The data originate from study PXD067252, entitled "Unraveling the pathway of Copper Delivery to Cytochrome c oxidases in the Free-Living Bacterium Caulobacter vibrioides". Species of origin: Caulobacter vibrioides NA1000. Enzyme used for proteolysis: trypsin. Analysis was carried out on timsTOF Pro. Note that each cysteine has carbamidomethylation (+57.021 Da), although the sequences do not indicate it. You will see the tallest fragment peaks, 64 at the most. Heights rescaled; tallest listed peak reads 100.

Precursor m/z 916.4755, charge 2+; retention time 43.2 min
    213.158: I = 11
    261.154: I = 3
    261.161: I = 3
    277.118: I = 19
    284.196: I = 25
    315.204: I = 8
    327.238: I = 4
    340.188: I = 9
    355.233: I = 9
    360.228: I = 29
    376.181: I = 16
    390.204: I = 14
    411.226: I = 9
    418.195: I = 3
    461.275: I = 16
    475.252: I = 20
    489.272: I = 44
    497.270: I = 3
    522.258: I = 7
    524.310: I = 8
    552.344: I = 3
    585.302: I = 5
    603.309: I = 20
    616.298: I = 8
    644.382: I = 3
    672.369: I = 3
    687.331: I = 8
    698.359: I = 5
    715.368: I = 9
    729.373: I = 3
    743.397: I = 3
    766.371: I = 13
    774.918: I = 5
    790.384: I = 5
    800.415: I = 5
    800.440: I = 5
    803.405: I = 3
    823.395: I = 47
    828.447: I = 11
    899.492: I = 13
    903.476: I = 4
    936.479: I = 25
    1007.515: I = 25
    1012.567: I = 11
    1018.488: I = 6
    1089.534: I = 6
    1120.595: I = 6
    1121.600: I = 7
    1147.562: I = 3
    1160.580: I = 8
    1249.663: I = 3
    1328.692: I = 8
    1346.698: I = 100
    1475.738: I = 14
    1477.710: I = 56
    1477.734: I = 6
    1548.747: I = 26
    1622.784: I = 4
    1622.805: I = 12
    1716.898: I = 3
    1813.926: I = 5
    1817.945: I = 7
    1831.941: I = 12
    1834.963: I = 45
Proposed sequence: GLIAPGYAADLCLLNDR, probability 90%
Molecular formula: C80H130N22O25S | Monoisotopic mass: 1830.9298 Da | Precursor mass error: +3.6 ppm | Explained intensity: 21% | Order not shown by the fragments: G1-I3, P5-Y7, C12-R17
Peak annotations:
284.20,b3
327.24,a4
355.23,b4
672.37,b7
743.40,b8
766.37,y14-NH3 2+
790.38,y6
903.48,y7
1018.49,y8
1089.53,y9
1160.58,y10
1477.71,y13
1548.75,y14
1831.94,precursor